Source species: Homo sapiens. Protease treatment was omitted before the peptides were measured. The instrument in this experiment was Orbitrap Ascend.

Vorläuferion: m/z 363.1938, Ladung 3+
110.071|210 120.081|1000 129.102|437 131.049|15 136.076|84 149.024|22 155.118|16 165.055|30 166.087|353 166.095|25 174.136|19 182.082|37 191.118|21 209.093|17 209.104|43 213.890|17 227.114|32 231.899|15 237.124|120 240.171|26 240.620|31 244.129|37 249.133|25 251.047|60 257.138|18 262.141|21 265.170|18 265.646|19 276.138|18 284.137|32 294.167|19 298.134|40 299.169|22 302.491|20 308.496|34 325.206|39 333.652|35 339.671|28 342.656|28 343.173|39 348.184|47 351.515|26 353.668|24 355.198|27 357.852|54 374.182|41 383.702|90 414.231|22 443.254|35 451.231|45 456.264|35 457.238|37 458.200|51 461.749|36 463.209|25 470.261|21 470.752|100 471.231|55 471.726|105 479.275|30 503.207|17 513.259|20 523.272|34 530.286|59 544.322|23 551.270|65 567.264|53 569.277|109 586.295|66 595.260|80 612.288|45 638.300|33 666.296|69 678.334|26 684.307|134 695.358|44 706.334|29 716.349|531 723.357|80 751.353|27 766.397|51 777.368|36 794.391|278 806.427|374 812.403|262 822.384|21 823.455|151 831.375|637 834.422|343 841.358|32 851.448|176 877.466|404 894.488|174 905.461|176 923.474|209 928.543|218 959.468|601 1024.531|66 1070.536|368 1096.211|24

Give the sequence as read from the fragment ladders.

The 3+ precursor ion, m/z 363.1938, has neutral mass 1086.560 Da.

y ladder as read from the C-terminus, with water plus a proton (19.018) as the base:
y1 166.087: +147.069 = F
y2 237.124: +71.037 = A
y3 374.182: +137.058 = H
y4 530.286: +156.104 = R
y 716.349: +186.063 = possibly W, or A + D, or E + G (order not shown)
y 831.375: +115.026 = D
y 959.468: +128.093 = K
What is left from the last y ion to MH+: 128.10 = K

Putting the steps together: KKD[186.063]RHAF. This is not a full sequence.

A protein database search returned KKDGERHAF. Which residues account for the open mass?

Gap 186.063 -> GE (186.064)
The whole peptide comes to 1086.557 Da, against 1086.560 measured.

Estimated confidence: very high
What each peak is:
166.087 y1
237.124 y2
374.182 y3
530.286 y4
265.646 y4^2
716.349 y6
831.375 y7
959.468 y8
129.102 b2^2
851.448 b7
461.749 b8^2
513.259 y4-NH3
471.231 y8-H2O^2
471.726 y8-NH3^2
240.171 b2-NH3
355.198 b3-NH3
834.422 b7-NH3
905.461 b8-NH3
823.455 a7
209.104 internal HA
244.129 internal KD
294.167 internal RH
343.173 internal GER
458.200 internal DGER
110.071 imm(H)
120.081 imm(F)